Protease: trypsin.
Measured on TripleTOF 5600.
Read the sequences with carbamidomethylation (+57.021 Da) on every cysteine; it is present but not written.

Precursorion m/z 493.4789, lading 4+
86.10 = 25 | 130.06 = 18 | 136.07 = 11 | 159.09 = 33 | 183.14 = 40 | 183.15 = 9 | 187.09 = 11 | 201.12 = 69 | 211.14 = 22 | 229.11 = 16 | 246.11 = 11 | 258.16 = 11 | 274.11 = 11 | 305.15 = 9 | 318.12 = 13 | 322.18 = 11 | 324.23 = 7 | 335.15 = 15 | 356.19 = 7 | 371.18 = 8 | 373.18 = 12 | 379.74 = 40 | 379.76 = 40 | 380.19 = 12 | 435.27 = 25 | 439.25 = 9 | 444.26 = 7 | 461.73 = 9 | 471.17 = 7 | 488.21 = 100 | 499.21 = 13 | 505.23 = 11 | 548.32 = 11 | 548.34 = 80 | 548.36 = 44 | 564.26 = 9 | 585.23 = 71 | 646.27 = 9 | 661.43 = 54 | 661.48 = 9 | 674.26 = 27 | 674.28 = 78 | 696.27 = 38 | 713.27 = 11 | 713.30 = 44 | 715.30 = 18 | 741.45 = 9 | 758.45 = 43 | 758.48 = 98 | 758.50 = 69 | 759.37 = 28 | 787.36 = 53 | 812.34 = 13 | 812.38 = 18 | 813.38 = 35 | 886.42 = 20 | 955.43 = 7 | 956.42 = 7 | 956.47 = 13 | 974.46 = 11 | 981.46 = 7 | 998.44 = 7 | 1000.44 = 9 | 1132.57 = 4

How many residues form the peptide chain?
Its length is 15 residues.

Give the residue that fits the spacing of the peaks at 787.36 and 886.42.
Gap: 99.06 | Match: valine (V) | Residue mass: 99.07

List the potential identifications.
#1 TRDDWLVSWVQSYCR [0.99]

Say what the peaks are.
86.10 -> immonium L/I, 136.07 -> immonium Y, 318.12 -> y2-NH3, 335.15 -> y2, 373.18 -> b3, 488.21 -> b4, 585.23 -> y4, 674.28 -> b5, 696.27 -> y5-NH3, 713.30 -> y5, 759.37 -> a6, 787.36 -> b6, 812.38 -> y6, 886.42 -> b7, 998.44 -> y7

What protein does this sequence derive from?
DNA-dependent protein kinase catalytic subunit (PRKDC, P78527), residues 3268 to 3282.

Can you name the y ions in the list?
y2, y4, y5, y6 and y7.

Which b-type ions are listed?
b3, b4, b5, b6 and b7.